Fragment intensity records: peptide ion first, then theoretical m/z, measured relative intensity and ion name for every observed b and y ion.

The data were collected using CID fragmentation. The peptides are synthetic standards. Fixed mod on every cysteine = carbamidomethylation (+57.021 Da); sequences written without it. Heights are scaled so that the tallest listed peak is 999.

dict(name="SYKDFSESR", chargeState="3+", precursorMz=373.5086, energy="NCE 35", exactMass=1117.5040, peaks=[(175.119,59,"y1"),(190.102,3,"b3++"),(196.100,16,"y3++"),(239.616,92,"y4++"),(247.616,10,"b4++"),(251.103,142,"b2"),(262.151,303,"y2"),(313.151,30,"y5++"),(321.150,69,"b5++"),(364.666,380,"b6++"),(379.198,7,"b3"),(391.194,423,"y3"),(429.187,70,"b7++"),(434.712,999,"y7++"),(478.226,151,"y4"),(494.225,29,"b4"),(516.243,164,"y8++"),(625.294,8,"y5"),(641.293,73,"b5"),(728.325,26,"b6"),(740.321,17,"y6"),(857.368,1,"b7")])

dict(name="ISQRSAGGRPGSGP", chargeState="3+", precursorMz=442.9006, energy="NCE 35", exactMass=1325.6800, peaks=[(173.092,63,"y2"),(201.123,62,"b2"),(243.145,13,"b4++"),(260.124,3,"y3"),(285.653,1,"y6++"),(286.661,9,"b5++"),(314.164,9,"y7++"),(317.146,1,"y4"),(322.180,55,"b6++"),(329.182,3,"b3"),(342.675,39,"y8++"),(350.690,8,"b7++"),(378.193,12,"y9++"),(379.201,3,"b8++"),(414.198,75,"y5"),(421.709,10,"y10++"),(457.252,118,"b9++"),(485.283,15,"b4"),(499.760,44,"y11++"),(534.289,28,"b11++"),(563.789,535,"y12++"),(570.299,13,"y6"),(572.315,12,"b5"),(577.805,171,"b12++"),(606.316,534,"b13++"),(607.305,999,"y13++"),(627.321,31,"y7"),(643.352,29,"b6"),(684.342,184,"y8"),(700.374,3,"b7"),(755.379,15,"y9"),(757.395,2,"b8"),(842.411,6,"y10")])

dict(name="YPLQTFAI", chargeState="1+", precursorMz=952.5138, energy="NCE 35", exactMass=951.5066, peaks=[(350.207,14,"y3"),(374.207,68,"b3"),(451.255,17,"y4"),(502.266,413,"b4"),(579.314,145,"y5"),(603.314,343,"b5"),(692.398,39,"y6"),(750.382,902,"b6"),(789.451,118,"y7"),(821.419,999,"b7")])

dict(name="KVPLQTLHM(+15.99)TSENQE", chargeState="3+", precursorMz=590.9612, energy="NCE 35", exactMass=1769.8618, peaks=[(219.657,1,"b4++"),(228.171,13,"b2"),(276.119,24,"y2"),(283.687,4,"b5++"),(325.223,6,"b3"),(334.211,7,"b6++"),(390.162,34,"y3"),(438.307,7,"b4"),(459.282,23,"b8++"),(496.193,6,"y8++"),(519.205,11,"y4"),(532.800,20,"b9++"),(552.735,15,"y9++"),(566.366,5,"b5"),(583.324,62,"b10++"),(603.259,3,"y10++"),(606.237,6,"y5"),(626.840,133,"b11++"),(667.288,4,"y11++"),(667.414,4,"b6"),(691.361,443,"b12++"),(707.284,5,"y6"),(748.382,459,"b13++"),(772.357,37,"y13++"),(780.498,12,"b7"),(812.412,999,"b14++"),(821.891,19,"y14++"),(854.320,2,"y7"),(917.557,1,"b8"),(991.379,2,"y8"),(1064.592,1,"b9"),(1165.640,2,"b10"),(1495.757,1,"b13")])

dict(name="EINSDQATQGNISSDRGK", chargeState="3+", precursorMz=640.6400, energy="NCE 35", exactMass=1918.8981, peaks=[(204.134,3,"y2"),(238.135,1,"y4++"),(243.134,33,"b2"),(281.651,23,"y5++"),(325.167,92,"y6++"),(357.177,12,"b3"),(360.235,23,"y3"),(381.709,54,"y7++"),(438.730,17,"y8++"),(444.209,9,"b4"),(467.241,300,"y9++"),(475.262,7,"y4"),(531.270,184,"y10++"),(562.294,7,"y5"),(581.794,452,"y11++"),(617.313,438,"y12++"),(649.326,12,"y6"),(681.342,317,"y13++"),(687.294,4,"b6"),(738.856,888,"y14++"),(758.332,1,"b7"),(782.372,830,"y15++"),(839.393,999,"y16++"),(858.893,1,"b16++"),(859.379,6,"b8"),(895.935,5,"y17++"),(933.475,2,"y9"),(987.438,2,"b9"),(1061.533,1,"y10"),(1158.502,1,"b11"),(1271.586,1,"b12")])

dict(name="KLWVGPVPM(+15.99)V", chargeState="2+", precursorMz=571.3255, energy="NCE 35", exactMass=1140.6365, peaks=[(242.186,30,"b2"),(265.122,25,"y2"),(341.208,17,"b6++"),(362.174,913,"y3"),(390.742,1,"b7++"),(428.266,36,"b3"),(439.268,11,"b8++"),(461.243,4,"y4"),(512.786,218,"b9++"),(527.334,244,"b4"),(558.296,17,"y5"),(584.355,17,"b5"),(615.317,223,"y6"),(681.408,3,"b6"),(714.385,51,"y7"),(780.477,999,"b7"),(877.529,11,"b8"),(900.465,22,"y8"),(1013.549,2,"y9"),(1024.565,12,"b9")])

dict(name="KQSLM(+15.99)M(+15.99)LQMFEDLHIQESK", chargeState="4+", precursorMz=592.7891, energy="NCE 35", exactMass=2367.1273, peaks=[(182.097,1,"y3++"),(229.142,31,"b4++"),(234.145,62,"y2"),(246.127,20,"y4++"),(257.161,28,"b2"),(302.660,49,"b5++"),(302.669,49,"y5++"),(323.838,8,"y8+++"),(344.193,35,"b3"),(363.187,18,"y3"),(371.198,49,"y6++"),(376.177,146,"b6++"),(427.740,314,"y7++"),(432.720,253,"b7++"),(457.277,119,"b4"),(459.555,126,"y11+++"),(485.254,42,"y8++"),(491.246,38,"y4"),(496.749,367,"b8++"),(502.242,70,"y12+++"),(549.775,158,"y9++"),(562.269,235,"b9++"),(588.942,1,"b14+++"),(588.948,1,"y14+++"),(604.312,133,"b5"),(604.330,133,"y5"),(623.309,648,"y10++"),(635.803,76,"b10++"),(637.960,133,"y15+++"),(669.323,43,"b16+++"),(675.655,47,"y16+++"),(688.829,722,"y11++"),(700.325,45,"b11++"),(704.665,80,"y17+++"),(712.337,83,"b17+++"),(741.348,73,"b18+++"),(741.389,73,"y6"),(747.351,47,"y18+++"),(751.348,211,"b6"),(752.859,999,"y12++"),(757.838,231,"b12++"),(809.401,184,"y13++"),(854.473,10,"y7"),(864.432,104,"b7"),(882.910,50,"b14++"),(882.918,50,"y14++"),(939.452,13,"b15++"),(956.436,18,"y15++"),(969.500,21,"y8"),(992.490,42,"b8"),(1003.481,4,"b16++"),(1012.978,14,"y16++"),(1056.494,6,"y17++"),(1068.002,3,"b17++"),(1098.543,7,"y9"),(1120.523,2,"y18++"),(1123.531,10,"b9"),(1245.611,2,"y10")])

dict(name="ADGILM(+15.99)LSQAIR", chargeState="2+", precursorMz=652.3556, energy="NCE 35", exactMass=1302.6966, peaks=[(187.071,3,"b2"),(244.093,54,"b3"),(288.203,142,"y2"),(344.211,1,"y6++"),(357.177,156,"b4"),(359.240,259,"y3"),(417.729,11,"y7++"),(470.261,127,"b5"),(474.271,197,"y8++"),(487.299,316,"y4"),(530.813,31,"y9++"),(559.324,110,"y10++"),(574.331,723,"y5"),(617.296,208,"b6"),(687.415,496,"y6"),(730.380,260,"b7"),(817.412,134,"b8"),(834.450,764,"y7"),(945.471,144,"b9"),(947.534,999,"y8"),(1016.508,160,"b10"),(1060.618,11,"y9"),(1117.640,14,"y10"),(1129.592,432,"b11")])

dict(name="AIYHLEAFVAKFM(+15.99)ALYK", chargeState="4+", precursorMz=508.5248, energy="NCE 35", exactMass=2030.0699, peaks=[(147.113,6,"y1"),(185.128,214,"b2"),(243.129,27,"b4++"),(299.671,13,"b5++"),(310.176,9,"y2"),(321.170,1,"y5++"),(329.849,1,"y8+++"),(348.192,5,"b3"),(362.872,127,"y9+++"),(364.192,124,"b6++"),(399.711,112,"b7++"),(411.895,369,"y10+++"),(415.233,13,"b11+++"),(423.260,11,"y3"),(435.574,148,"y11+++"),(464.255,44,"b12+++"),(473.245,245,"b8++"),(478.588,13,"y12+++"),(485.251,28,"b4"),(494.270,508,"y8++"),(494.297,508,"y4"),(516.283,7,"y13+++"),(522.779,76,"b9++"),(536.946,8,"b14+++"),(543.804,999,"y9++"),(558.298,273,"b10++"),(561.969,83,"y14+++"),(598.335,23,"b5"),(628.995,4,"b16+++"),(641.333,12,"y5"),(652.857,314,"y11++"),(654.018,314,"y16+++"),(717.378,46,"y12++"),(727.377,122,"b6"),(769.397,12,"b13++"),(773.921,147,"y13++"),(788.401,21,"y6"),(798.414,193,"b7"),(842.450,6,"y14++"),(861.458,4,"b15++"),(916.496,4,"y7"),(945.483,116,"b8"),(987.533,6,"y8"),(1044.551,2,"b9"),(1086.602,3,"y9")])

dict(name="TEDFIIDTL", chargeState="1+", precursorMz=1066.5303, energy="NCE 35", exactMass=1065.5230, peaks=[(346.124,52,"b3"),(348.177,2,"y3"),(461.261,27,"y4"),(493.193,77,"b4"),(574.345,45,"y5"),(606.277,405,"b5"),(719.361,485,"b6"),(721.413,65,"y6"),(834.388,375,"b7"),(836.440,44,"y7"),(935.436,999,"b8"),(965.483,1,"y8")])

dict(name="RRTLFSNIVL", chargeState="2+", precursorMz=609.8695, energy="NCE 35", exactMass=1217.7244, peaks=[(231.170,46,"y2"),(313.210,31,"b2"),(337.708,21,"b5++"),(344.254,5,"y3"),(381.224,34,"b6++"),(414.257,17,"b3"),(438.246,758,"b7++"),(458.297,10,"y4"),(494.788,916,"b8++"),(527.341,41,"b4"),(531.819,28,"y9++"),(544.322,999,"b9++"),(674.410,21,"b5"),(692.398,8,"y6"),(761.442,7,"b6"),(805.482,22,"y7"),(875.485,41,"b7"),(906.529,7,"y8"),(988.569,63,"b8"),(1062.631,24,"y9"),(1087.637,15,"b9")])

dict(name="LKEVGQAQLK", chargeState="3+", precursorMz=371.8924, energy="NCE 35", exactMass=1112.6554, peaks=[(147.113,110,"y1"),(186.118,55,"b3++"),(230.150,81,"y4++"),(235.652,16,"b4++"),(242.186,99,"b2"),(260.197,94,"y2"),(264.163,34,"b5++"),(294.179,90,"y5++"),(322.690,146,"y6++"),(328.192,295,"b6++"),(363.711,58,"b7++"),(371.229,3,"b3"),(372.224,2,"y7++"),(388.255,156,"y3"),(427.740,64,"b8++"),(436.745,55,"y8++"),(459.293,999,"y4"),(470.297,186,"b4"),(484.282,44,"b9++"),(500.793,945,"y9++"),(527.319,99,"b5"),(587.351,127,"y5"),(644.373,47,"y6"),(655.377,51,"b6"),(726.414,9,"b7"),(743.441,4,"y7"),(854.473,14,"b8"),(872.484,6,"y8")])

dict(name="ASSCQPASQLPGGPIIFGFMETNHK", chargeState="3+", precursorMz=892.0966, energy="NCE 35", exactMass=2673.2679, peaks=[(284.172,17,"y2"),(406.139,37,"b4"),(453.711,43,"y7++"),(482.221,45,"y8++"),(499.262,56,"y4"),(534.198,141,"b5"),(555.755,33,"y9++"),(612.298,38,"y10++"),(628.305,20,"y5"),(631.250,7,"b6"),(668.840,13,"y11++"),(702.288,64,"b7"),(745.877,74,"y13++"),(759.345,143,"y6"),(774.387,56,"y14++"),(789.320,43,"b8"),(822.914,999,"y15++"),(906.414,13,"y7"),(917.378,52,"b9"),(943.485,26,"y17++"),(963.435,107,"y8"),(987.001,206,"y18++"),(1030.462,163,"b10"),(1110.504,150,"y9"),(1127.515,52,"b11"),(1215.091,212,"y22++"),(1258.607,27,"y23++"),(1264.589,87,"b24++"),(1338.611,4,"b14"),(1451.695,23,"b15"),(1490.746,6,"y13"),(1564.779,8,"b16"),(1644.820,28,"y15"),(1711.847,17,"b17")])

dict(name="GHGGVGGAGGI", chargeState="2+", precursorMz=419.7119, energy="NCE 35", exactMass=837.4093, peaks=[(132.102,221,"y1"),(189.123,280,"y2"),(195.088,20,"b2"),(246.145,321,"y3"),(252.109,8,"b3"),(261.625,1,"b7++"),(297.143,8,"b8++"),(309.131,18,"b4"),(317.182,121,"y4"),(325.654,58,"b9++"),(354.165,478,"b10++"),(374.203,116,"y5"),(408.199,253,"b5"),(431.225,198,"y6"),(465.220,132,"b6"),(522.242,148,"b7"),(530.293,20,"y7"),(587.315,7,"y8"),(593.279,777,"b8"),(644.336,33,"y9"),(650.300,640,"b9"),(707.322,999,"b10")])